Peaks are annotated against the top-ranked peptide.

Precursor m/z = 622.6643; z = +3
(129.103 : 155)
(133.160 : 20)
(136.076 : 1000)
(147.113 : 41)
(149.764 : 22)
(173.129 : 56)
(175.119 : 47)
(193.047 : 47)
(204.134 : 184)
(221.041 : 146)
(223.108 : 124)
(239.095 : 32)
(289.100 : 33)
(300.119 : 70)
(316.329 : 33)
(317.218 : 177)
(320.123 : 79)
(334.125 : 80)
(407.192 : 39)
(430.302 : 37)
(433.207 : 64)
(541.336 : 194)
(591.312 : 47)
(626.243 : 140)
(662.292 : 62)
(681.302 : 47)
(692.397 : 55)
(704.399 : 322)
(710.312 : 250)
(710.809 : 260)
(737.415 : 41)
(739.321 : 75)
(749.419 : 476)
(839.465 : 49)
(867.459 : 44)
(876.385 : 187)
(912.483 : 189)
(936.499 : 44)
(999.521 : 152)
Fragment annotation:
* 129.103 = y1-H2O
* 136.076 = Imm-Y
* 147.113 = y1
* 204.134 = y2
* 317.218 = y3
* 320.123 = int(GDF)
* 430.302 = y4
* 433.207 = int(GDFL)
* 541.336 = b5
* 692.397 = y6
* 704.399 = b6
* 749.419 = y7
* 839.465 = a7
* 867.459 = b7
* 912.483 = y8
* 999.521 = y9
Sequence: KDLAIYYSYGDFLLGK
Estimated confidence: almost certain, 99%
Runners-up: -
Mods: none
Monoisotopic mass: 1864.9611 Da
Mass error: +5.3 ppm
Explained intensity: 63%
Bond coverage: 10 of 15
Protein: 28S rRNA (cytosine(4447)-C(5))-methyltransferase (NOP2, P46087)
Species: Homo sapiens
Observed mass: 1864.971 Da

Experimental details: Species: Homo sapiens. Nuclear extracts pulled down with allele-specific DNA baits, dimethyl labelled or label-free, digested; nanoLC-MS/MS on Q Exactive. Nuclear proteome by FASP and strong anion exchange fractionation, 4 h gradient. Cleaved with trypsin. The method of fragmentation was HCD.